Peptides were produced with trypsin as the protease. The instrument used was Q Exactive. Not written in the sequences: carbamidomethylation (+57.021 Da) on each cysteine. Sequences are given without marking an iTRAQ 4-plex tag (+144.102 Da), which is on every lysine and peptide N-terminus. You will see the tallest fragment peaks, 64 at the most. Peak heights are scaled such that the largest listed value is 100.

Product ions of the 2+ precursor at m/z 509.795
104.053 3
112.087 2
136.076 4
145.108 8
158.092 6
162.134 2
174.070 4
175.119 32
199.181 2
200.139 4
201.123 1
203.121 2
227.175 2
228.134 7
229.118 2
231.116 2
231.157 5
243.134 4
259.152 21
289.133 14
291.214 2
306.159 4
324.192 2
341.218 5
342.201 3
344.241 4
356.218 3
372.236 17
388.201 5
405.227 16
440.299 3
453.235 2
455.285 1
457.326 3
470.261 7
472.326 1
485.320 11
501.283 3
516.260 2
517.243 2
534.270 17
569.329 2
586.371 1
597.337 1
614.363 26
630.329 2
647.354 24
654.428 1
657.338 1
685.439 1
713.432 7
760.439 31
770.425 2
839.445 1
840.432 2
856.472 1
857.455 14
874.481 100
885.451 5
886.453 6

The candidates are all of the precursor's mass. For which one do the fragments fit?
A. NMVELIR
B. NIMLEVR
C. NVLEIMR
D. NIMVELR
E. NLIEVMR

E, peptide NLIEVMR.

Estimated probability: 99%
Fragment annotation: y1 = 175.119, y6 = 760.439, b4 = 614.363, y5 = 647.354, b1 = 259.152, y4 = 534.270, b2 = 372.236, y3 = 405.227, y2-NH3 = 289.133, b3 = 485.320, whole tag = 145.108, b5 = 713.432, y1-NH3 = 158.092, a1 = 231.157, y3-NH3 = 388.201, y2 = 306.159, a2 = 344.241, internal IE = 243.134, internal LIE = 356.218, a3 = 457.326, Imm-M = 104.053, p-NH3 2+ = 501.283, internal IEV = 342.201, y4-NH3 = 517.243, Imm-R-NH3 = 112.087, internal VM-CO = 203.121, y4-H2O = 516.260, internal LI = 227.175, internal EV = 229.118, internal VM = 231.116, internal IEV-H2O = 324.192, y5-NH3 = 630.329, internal LI-CO = 199.181, a4 = 586.371, a5 = 685.439, internal LIEV = 455.285, b4-NH3 = 597.337, internal EV-CO = 201.123